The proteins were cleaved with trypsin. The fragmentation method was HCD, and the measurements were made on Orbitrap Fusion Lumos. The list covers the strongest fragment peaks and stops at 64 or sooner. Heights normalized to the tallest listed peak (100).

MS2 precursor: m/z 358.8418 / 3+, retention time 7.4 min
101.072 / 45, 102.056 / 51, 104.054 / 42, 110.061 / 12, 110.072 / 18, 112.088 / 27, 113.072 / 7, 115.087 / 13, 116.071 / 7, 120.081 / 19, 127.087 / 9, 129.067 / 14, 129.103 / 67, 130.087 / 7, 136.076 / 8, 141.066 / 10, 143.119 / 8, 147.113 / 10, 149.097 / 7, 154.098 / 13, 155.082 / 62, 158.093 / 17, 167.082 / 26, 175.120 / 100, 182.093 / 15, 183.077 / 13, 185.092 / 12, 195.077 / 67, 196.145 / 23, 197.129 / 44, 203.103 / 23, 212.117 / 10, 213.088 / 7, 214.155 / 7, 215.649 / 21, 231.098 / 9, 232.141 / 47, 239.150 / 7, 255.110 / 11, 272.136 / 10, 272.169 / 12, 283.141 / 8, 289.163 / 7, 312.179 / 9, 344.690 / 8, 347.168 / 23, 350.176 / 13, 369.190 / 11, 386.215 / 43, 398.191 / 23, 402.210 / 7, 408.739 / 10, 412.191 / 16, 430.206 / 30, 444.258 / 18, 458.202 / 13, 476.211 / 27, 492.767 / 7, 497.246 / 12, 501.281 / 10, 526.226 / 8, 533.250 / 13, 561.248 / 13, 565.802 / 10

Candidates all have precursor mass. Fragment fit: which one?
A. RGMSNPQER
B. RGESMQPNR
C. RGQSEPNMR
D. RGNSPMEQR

The answer is B. Matched b and y fragment ions: 1 for A, 5 for B, 1 for C and 1 for D.

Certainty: confident
Annotation: 175.120: y(1), 289.163: y(2), 386.215: y(3), 430.206: b(4), 561.248: b(5), 158.093: y(1)-17, 272.136: y(2)-17, 369.190: y(3)-17, 497.246: y(4)-17, 412.191: b(4)-18, 402.210: a(4), 533.250: a(5), 101.072: Q immonium, 102.056: E immonium, 104.054: M immonium, 112.088: R-17 immonium